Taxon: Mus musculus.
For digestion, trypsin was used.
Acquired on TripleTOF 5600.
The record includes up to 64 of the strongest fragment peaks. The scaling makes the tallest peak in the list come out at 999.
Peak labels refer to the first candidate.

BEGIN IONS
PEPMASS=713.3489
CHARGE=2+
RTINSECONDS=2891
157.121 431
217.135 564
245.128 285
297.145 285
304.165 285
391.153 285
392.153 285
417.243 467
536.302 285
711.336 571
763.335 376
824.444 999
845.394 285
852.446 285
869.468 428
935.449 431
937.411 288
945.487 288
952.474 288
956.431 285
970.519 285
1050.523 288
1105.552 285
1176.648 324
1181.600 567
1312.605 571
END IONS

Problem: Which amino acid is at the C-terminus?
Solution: Arginine, symbol R.

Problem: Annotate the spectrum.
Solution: 304.165 (y2+), 417.243 (y3+), 711.336 (y5+), 824.444 (y6+), 952.474 (y7+), 1312.605 (y10+), 245.128 (b2+), 935.449 (y7-NH3+), 217.135 (a2+)

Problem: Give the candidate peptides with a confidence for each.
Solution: IMNDQLMYLER (0.99)

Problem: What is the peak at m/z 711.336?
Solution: The ion at m/z 711.336 is y5+, corresponding to the last 5 residues (MYLER), charge 1+.

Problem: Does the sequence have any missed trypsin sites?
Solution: The peptide contains none.